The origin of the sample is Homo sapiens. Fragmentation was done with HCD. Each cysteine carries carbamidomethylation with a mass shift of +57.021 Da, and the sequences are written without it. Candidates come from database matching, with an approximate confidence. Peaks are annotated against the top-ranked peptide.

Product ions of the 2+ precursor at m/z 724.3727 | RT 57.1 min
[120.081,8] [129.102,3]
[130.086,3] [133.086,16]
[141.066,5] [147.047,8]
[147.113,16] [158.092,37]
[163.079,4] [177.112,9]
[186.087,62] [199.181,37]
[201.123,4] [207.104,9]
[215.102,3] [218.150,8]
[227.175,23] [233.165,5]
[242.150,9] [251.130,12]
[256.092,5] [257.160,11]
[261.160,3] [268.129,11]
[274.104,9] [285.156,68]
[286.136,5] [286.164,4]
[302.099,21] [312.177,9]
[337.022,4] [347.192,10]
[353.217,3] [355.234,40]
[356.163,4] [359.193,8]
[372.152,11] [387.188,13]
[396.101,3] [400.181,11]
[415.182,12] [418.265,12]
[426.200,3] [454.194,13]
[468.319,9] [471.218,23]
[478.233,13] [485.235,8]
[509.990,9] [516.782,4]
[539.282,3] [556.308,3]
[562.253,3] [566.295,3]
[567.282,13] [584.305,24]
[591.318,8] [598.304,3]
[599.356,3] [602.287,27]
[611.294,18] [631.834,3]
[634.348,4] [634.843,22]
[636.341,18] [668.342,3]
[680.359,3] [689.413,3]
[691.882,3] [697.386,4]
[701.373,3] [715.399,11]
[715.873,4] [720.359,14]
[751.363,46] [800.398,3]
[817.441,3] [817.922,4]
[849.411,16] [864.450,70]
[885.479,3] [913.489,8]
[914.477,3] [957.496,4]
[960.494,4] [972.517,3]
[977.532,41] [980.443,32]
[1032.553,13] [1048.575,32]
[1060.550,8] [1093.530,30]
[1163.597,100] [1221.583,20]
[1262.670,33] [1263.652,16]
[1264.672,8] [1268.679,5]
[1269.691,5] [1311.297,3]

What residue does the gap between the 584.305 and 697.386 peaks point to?
Delta = 113.081; match: leucine or isoleucine (L/I) (residue mass 113.084).

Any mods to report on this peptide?
None.

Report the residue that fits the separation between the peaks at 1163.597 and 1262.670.
The match is valine (V): gap 99.073, residue mass 99.068.

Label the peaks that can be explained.
147.113 y1 +K, 218.150 y2 +A, 418.265 y4 +SL, 636.341 y6 +SM, 751.363 y7 +D, 864.450 y8 +I, 977.532 y9 +L, 1048.575 y10 +A, 1163.597 y11 +D, 1262.670 y12 +V, 631.834 y12++, 186.087 b2 +NA, 285.156 b3 +V, 400.181 b4 +D, 471.218 b5 +A, 584.305 b6 +L, 697.386 b7 +I, 129.102 y1-H2O, 130.086 y1-NH3, 201.123 y2-NH3, 960.494 y9-NH3, 268.129 b3-NH3, 454.194 b5-NH3, 566.295 b6-H2O, 567.282 b6-NH3, 680.359 b7-NH3, 158.092 a2, 257.160 a3, 556.308 a6, 715.873 parent-NH3++, 199.181 int. LI-CO, 215.102 int. VD, 227.175 int. LI

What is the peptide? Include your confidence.
NAVDALIDSMSLAK
Chance of being right: 90%

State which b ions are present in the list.
b2, b3, b4, b5, b6 and b7.

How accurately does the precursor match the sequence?
With a calculated m/z of 724.3767, the error comes to -5.5 ppm.

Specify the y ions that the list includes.
y1, y2, y4, y6, y7, y8, y9, y10, y11 and y12.

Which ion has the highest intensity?
mz=1163.597; ion=y11; description=the last 11 residues (DALIDSMSLAK), charge 1+